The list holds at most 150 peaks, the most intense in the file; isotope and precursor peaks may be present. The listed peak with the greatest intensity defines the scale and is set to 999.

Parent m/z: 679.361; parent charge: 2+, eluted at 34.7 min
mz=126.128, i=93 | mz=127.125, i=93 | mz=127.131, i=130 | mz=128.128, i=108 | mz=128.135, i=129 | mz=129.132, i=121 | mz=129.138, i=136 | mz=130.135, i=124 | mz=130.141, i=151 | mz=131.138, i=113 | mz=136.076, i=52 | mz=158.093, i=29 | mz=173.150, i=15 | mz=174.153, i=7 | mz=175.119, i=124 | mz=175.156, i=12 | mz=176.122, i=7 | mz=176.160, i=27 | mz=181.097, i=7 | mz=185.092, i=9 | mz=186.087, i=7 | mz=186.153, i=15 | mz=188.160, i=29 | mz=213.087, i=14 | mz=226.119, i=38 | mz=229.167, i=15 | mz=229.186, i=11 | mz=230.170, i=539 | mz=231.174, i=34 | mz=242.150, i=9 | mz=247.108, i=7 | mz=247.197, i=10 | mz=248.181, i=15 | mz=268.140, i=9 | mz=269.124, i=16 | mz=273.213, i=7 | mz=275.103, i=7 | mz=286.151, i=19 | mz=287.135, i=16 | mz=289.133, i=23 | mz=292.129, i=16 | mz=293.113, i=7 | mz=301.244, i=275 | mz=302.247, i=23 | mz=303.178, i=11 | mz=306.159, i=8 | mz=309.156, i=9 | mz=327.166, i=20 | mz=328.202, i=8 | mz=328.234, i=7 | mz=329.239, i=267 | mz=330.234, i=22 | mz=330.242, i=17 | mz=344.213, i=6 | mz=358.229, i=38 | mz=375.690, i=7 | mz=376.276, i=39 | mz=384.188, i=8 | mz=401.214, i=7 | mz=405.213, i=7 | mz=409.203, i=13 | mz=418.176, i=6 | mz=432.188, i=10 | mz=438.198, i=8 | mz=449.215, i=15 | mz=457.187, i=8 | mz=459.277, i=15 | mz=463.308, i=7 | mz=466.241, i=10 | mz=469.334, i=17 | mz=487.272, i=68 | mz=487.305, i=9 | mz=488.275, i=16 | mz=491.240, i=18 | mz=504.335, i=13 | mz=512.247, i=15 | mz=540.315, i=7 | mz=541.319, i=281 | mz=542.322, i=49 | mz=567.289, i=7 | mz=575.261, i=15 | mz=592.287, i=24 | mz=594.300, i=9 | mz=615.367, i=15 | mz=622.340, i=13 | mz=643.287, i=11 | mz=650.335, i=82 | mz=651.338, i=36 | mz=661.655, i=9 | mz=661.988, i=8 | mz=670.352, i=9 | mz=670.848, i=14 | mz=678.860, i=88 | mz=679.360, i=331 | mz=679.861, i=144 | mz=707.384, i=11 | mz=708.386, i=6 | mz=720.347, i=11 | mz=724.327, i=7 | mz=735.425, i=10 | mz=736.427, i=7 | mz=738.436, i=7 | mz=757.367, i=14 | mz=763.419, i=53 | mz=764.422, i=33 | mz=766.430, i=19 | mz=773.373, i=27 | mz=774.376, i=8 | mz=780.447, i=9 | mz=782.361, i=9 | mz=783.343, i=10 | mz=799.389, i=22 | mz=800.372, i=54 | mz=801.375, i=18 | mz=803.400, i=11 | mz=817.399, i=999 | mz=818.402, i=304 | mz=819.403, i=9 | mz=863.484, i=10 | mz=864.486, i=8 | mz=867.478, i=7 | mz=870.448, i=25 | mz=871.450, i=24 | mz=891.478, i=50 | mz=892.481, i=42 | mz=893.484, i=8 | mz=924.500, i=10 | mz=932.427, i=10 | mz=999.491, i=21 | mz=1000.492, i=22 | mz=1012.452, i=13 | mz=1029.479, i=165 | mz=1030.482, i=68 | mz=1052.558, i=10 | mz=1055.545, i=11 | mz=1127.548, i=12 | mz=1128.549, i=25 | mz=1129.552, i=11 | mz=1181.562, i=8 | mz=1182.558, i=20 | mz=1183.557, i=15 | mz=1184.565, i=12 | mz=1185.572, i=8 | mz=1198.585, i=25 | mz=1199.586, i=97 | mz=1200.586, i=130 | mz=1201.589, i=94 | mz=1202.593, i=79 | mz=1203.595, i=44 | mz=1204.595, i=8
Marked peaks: y1 +R = 175.119, y2 +M = 306.159, y4 +GQ = 491.240, y5 +T = 592.287, y6 +Q = 720.347, y7 +P = 817.399, y7++ = 409.203, y8 +D = 932.427, y9 +P = 1029.479, b1 +[+229.1629]-V = 329.239, b3 +PD = 541.319, b5 +PQ = 766.430, b6 +T = 867.478, b7 +G = 924.500, b8 +Q = 1052.558, y1-NH3 = 158.093, y2-NH3 = 289.133, y5-NH3 = 575.261, y7-H2O = 799.389, y7-NH3 = 800.372, y9-NH3 = 1012.452, a1 = 301.244, a5 = 738.436, parent-H2O++ = 670.352, parent-NH3++ = 670.848, parent++ = 679.360, internal PD-CO = 185.092, internal GQ = 186.087, internal PD = 213.087, internal PQ = 226.119, internal QTG-H2O = 269.124, internal QTG = 287.135, internal PQT-H2O = 309.156, internal PQT = 327.166, internal PQTG = 384.188, internal TGQM = 418.176, internal PDPQ = 438.198, internal PQTGQ = 512.247, internal PQTGQM = 643.287, intact tag = 230.170, reporter = 126.128, reporter = 127.125, reporter = 127.131, reporter = 128.128, reporter = 128.135, reporter = 129.132, reporter = 129.138, reporter = 130.135, reporter = 130.141, reporter = 131.138, y1 isotope = 176.122, intact tag isotope = 231.174, a1 isotope = 302.247, b1 isotope = 330.242, b3 isotope = 542.322, parent++ isotope = 679.861, y7-NH3 isotope = 801.375, y7 isotope = 818.402, y7 2nd isotope = 819.403, y9 isotope = 1030.482
Sequences that fit:
- [+229.1629]-VPDPQTGQMR (99%)
Mods: a TMT 6/10/11-plex tag on the N-terminus | Chemical formula: C54[13C]4H97N16[15N]O18S | Theoretical neutral mass: 1356.7023 Da | Explained intensity: 73% | Bond coverage: 9 of 9 | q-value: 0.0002 | Source protein: Proline dehydrogenase 1, mitochondrial (slgA, Q04499) | Neutral mass: 1356.707 Da

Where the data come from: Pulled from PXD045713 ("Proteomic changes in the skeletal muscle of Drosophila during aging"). This sample is of Drosophila melanogaster origin. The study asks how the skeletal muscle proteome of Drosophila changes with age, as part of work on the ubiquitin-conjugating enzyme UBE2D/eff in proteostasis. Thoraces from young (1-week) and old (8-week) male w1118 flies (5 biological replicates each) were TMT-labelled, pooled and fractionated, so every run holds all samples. Experimental condition: run type: fraction series; strain: w1118; material: thorax (skeletal muscle), male; mixed conditions: age 1 week and 8 weeks; fraction: 15. Digestion was done with trypsin. Instrument used: Orbitrap Fusion. Fragmentation used: HCD.